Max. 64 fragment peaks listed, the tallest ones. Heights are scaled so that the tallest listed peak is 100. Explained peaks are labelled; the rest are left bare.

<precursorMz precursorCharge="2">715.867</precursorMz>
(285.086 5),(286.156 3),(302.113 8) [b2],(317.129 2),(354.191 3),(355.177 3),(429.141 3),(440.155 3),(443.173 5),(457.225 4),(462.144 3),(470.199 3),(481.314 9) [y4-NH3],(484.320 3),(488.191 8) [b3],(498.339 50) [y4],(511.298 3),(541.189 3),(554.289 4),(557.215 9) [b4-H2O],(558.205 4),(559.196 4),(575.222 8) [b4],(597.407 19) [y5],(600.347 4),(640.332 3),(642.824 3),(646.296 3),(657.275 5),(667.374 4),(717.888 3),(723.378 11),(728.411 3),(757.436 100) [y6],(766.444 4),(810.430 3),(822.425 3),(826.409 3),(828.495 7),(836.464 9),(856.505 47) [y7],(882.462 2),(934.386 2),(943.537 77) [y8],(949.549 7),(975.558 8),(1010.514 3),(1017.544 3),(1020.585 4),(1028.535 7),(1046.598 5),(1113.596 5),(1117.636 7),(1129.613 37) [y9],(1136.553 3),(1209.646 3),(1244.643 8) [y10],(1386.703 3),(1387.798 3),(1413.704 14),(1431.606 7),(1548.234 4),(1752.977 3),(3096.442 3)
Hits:
  WDWSVC(cam)VPLLR	99%
Molecular formula: C67H99N17O16S
Explained intensity: 63%
Protein: Midasin (Mdn1, A2ANY6)
Organism: Mus musculus
Neutral mass: 1429.719 Da
Termini: one end was not made by the enzyme

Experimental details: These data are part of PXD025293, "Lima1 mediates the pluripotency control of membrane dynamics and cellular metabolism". Organism: Mus musculus. Experimental condition: treatment: proximity-dependent biotinylation of Lima1 interactors; extract: anti-biotin antibody enrichment of biotinylated peptides. Digest: trypsin. Instrument used: timsTOF Pro. Fragment peaks have been charge-reduced to 1+ wherever their charge could be determined.